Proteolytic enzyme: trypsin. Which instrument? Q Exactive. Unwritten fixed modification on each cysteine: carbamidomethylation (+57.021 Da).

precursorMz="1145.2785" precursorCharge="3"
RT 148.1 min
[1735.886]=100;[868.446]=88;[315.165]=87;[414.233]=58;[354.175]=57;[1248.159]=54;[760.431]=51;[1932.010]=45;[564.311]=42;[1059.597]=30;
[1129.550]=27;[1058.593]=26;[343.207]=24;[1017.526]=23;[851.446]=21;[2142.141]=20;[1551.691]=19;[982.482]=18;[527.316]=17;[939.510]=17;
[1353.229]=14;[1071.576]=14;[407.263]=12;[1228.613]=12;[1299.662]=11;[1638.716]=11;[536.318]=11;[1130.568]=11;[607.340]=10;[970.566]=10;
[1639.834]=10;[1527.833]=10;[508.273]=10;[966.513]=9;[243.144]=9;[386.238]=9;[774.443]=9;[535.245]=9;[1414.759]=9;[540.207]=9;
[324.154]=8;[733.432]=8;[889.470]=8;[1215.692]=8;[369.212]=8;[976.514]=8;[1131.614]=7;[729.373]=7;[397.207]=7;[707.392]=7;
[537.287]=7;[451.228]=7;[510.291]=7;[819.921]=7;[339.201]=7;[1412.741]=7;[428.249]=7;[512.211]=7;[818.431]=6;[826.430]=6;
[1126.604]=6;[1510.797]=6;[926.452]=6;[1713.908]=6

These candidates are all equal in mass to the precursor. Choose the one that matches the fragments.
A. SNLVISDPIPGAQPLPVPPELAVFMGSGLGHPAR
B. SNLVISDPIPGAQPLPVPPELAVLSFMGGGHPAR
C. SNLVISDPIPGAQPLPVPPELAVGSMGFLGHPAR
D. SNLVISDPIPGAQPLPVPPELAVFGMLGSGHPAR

A
A count of matched b and y ions gives 25 for A, 22 for B, 22 for C and 23 for D.

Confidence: confident
Labelled peaks: 315.165 b3, 324.154 internal PPE, 339.201 internal QPL, 343.207 y3, 354.175 internal PGAQ, 386.238 a4, 397.207 b4-NH3, 407.263 internal PLPV, 414.233 b4, 451.228 internal PGAQP, 508.273 internal PPELA, 510.291 b5-NH3, 527.316 b5, 537.287 y5, 564.311 internal PIPGAQ, 607.340 internal PPELAV, 707.392 y7, 729.373 b7, 819.921 y16++, 826.430 b8, 851.446 y9, 868.446 y17++, 939.510 b9, 966.513 y19++, 982.482 y10, 1071.576 y21++, 1126.604 y22-H2O++, 1129.550 y11, 1228.613 y12, 1248.159 y25++, 1299.662 y13, 1353.229 y27++, 1412.741 y14, 1510.797 y30++, 1735.886 y17, 1932.010 y19, 2142.141 y21